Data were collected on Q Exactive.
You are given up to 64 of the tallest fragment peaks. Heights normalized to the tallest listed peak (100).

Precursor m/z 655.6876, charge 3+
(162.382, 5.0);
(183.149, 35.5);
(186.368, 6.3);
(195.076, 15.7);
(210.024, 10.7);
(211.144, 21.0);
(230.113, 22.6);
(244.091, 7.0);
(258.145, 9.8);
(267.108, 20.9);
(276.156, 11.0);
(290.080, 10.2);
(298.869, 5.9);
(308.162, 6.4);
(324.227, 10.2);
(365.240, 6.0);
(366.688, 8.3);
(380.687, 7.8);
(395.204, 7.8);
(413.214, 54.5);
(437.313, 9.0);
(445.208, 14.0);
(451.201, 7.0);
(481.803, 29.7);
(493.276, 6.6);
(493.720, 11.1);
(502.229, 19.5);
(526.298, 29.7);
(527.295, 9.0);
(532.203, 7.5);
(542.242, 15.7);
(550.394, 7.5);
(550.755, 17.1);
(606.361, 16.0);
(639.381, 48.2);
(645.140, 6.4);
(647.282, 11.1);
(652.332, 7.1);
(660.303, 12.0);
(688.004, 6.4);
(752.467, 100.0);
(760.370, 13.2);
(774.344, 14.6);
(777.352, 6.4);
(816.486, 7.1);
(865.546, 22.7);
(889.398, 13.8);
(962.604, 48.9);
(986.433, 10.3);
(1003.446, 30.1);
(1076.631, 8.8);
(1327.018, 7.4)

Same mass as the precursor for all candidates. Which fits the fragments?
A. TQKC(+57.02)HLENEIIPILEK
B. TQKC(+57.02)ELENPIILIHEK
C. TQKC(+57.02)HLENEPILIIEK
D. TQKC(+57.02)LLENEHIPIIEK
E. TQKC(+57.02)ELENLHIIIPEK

B
b and y ions matched to peaks: 2 for A, 18 for B, 2 for C, 2 for D and 12 for E.

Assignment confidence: secure
Peak annotations: PI-CO internal at 183.149, PI internal at 211.144, b2 at 230.113, EN internal at 244.091, y2-H2O at 258.145, HE internal at 267.108, y2 at 276.156, C(+57.02)E internal at 290.080, PII internal at 324.227, b6++ at 380.687, y3-H2O at 395.204, y3 at 413.214, PIIL internal at 437.313, b7++ at 445.208, y8++ at 481.803, LIHE internal at 493.276, b8-NH3++ at 493.720, b8++ at 502.229, y4 at 526.298, y4 13C at 527.295, C(+57.02)ELE internal at 532.203, b9-NH3++ at 542.242, PIILI internal at 550.394, b9++ at 550.755, y5 at 639.381, b5 at 647.282, y6 at 752.467, b6 at 760.370, y7 at 865.546, b7 at 889.398, y8 at 962.604, b8-NH3 at 986.433, b8 at 1003.446, y9 at 1076.631